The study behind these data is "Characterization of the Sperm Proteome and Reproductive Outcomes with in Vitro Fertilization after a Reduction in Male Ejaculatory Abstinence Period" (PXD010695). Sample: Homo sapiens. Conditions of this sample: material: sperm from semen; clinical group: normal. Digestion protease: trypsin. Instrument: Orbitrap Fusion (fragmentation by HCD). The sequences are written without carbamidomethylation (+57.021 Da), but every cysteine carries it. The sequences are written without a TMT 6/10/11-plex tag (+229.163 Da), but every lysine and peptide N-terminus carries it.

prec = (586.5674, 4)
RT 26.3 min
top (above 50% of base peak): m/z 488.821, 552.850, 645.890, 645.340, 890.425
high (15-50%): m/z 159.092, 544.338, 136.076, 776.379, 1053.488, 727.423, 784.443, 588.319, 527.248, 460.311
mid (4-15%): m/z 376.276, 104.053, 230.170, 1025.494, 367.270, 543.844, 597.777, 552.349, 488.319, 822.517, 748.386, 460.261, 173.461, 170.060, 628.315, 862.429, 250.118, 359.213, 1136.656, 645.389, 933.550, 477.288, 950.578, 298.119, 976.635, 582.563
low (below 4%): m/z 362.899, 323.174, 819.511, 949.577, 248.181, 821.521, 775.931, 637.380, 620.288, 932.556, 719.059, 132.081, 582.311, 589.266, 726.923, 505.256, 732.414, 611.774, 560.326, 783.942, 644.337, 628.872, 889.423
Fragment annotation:
376.276 → y1 +K
367.270 → y2++ +K
460.311 → y3++ +W
976.635 → y4 +G
488.821 → y4++
552.850 → y5++ +Q
645.890 → y6++ +W
727.423 → y7++ +Y
784.443 → y8++ +N
359.213 → b1 +E
460.261 → b2 +T
588.319 → b3 +Q
645.340 → b4 +G
776.379 → b5 +M
890.425 → b6 +N
1053.488 → b7 +Y
544.338 → y5-NH3++
637.380 → y6-NH3++
775.931 → y8-NH3++
628.315 → b4-NH3
560.326 → a3
748.386 → a5
862.429 → a6
1025.494 → a7
582.311 → p-NH3++++
104.053 → immonium M
136.076 → immonium Y
159.092 → immonium W
230.170 → intact tag
582.563 → p-NH3++++ 13C
Peptide call: ETQGMNYWQGWKK
How sure: 99%
Elemental formula: C99[13C]12H166N23[15N]3O27S
Order not fixed by the main ion series: none